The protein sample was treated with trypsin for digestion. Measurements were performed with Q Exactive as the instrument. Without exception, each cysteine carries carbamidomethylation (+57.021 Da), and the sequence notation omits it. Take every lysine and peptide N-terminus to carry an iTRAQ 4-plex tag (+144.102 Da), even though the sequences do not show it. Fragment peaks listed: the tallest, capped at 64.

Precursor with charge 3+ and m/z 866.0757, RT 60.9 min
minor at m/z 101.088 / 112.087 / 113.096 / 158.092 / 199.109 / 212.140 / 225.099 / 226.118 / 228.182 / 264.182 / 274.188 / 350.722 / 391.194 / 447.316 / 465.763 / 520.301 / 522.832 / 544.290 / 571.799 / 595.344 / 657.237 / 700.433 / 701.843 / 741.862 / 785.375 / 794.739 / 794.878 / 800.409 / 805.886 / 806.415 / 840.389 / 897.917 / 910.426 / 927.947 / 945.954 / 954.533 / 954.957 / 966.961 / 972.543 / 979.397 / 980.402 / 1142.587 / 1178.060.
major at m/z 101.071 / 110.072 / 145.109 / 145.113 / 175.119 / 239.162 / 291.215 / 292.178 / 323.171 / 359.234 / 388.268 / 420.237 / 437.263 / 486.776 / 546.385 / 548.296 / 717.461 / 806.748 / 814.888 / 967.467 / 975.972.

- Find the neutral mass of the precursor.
  It is 2595.205 Da, since (m/z − 1.00728) × 3 gives that value.

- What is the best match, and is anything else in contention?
  FQQPPQPEGEEDAS(ph)DGGRKR (0.99)

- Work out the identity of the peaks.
  548.30  b3+
975.97  y17-H3PO4++
175.12  y1+
359.23  y5++
145.11  tag ion
420.24  b2+
717.46  y5+
292.18  b1+
323.17  QPP internal
814.89  y14-H3PO4++
101.07  Q immonium
486.78  y8-H3PO4++
520.30  a3+
112.09  R-NH3 immonium
226.12  QP internal
350.72  y5-NH3++
972.54  y8-H3PO4+
700.43  y5-NH3+
158.09  y1-NH3+
657.24  PEGEED internal
701.84  y12-H3PO4++
264.18  a1+
447.32  y2+
544.29  y9-H3PO4++

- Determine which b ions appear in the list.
  b1, b2 and b3.

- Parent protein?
  RNA cytosine C(5)-methyltransferase NSUN2 (Nsun2, Q1HFZ0), residues 10 to 29.

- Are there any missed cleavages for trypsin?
  2, on the C-terminal side of R18 and K19.

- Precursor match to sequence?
  That is an error of +3.6 ppm, since the calculated m/z is 866.0726.